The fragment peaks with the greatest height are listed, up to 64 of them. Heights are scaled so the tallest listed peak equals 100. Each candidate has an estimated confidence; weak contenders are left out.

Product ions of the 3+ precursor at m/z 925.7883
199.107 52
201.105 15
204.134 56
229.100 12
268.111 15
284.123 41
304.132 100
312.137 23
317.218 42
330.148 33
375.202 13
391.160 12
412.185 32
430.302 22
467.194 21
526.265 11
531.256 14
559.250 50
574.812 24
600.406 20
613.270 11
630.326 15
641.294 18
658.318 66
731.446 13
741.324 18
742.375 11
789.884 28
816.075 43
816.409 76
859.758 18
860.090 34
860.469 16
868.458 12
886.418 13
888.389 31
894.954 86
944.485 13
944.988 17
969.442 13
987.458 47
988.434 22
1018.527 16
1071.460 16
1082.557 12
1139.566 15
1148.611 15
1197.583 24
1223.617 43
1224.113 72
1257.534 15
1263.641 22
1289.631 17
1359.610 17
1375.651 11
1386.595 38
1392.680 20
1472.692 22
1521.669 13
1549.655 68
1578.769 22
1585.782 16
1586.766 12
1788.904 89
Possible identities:
1. TPMPADQFVPIWEDC(+57.02)KEMGLLLGK, probability 99%
Elemental formula: C125H195N29O36S3
Monoisotopic mass: 2774.3482 Da
Backbone bonds with an ion: 16 of 23
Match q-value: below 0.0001
Taxon: Nematostella vectensis
Fragment assignments: 204.13 -> y2 | 317.22 -> y3 | 430.30 -> y4 | 600.41 -> y6 | 731.45 -> y7 | 1148.61 -> y10 | 574.81 -> y10^2 | 1263.64 -> y11 | 1392.68 -> y12 | 1578.77 -> y13 | 789.88 -> y13^2 | 1788.90 -> y15 | 894.95 -> y15^2 | 944.49 -> y16^2 | 1139.57 -> y19^2 | 1223.62 -> y21^2 | 816.08 -> y21^3 | 859.76 -> y22^3 | 199.11 -> b2 | 330.15 -> b3 | 613.27 -> b6 | 741.32 -> b7 | 888.39 -> b8 | 987.46 -> b9 | 1197.58 -> b11 | 1375.65 -> y12-NH3 | 312.14 -> b3-H2O | 969.44 -> b9-H2O | 201.11 -> int. PM-CO | 229.10 -> int. PM | 284.12 -> int. PAD | 375.20 -> int. QFV | 391.16 -> int. DQF | 412.19 -> int. PADQ | 526.27 -> int. PIWE | 559.25 -> int. PADQF | 641.29 -> int. PIWED | 658.32 -> int. PADQFV | 816.41 -> y21^3+i | 860.09 -> y22^3+i | 944.99 -> y16^2+i | 1224.11 -> y21^2+i

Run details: Organism of origin: Nematostella vectensis. The protein sample was treated with trypsin for digestion. The instrument was Q Exactive, and the fragmentation method was HCD.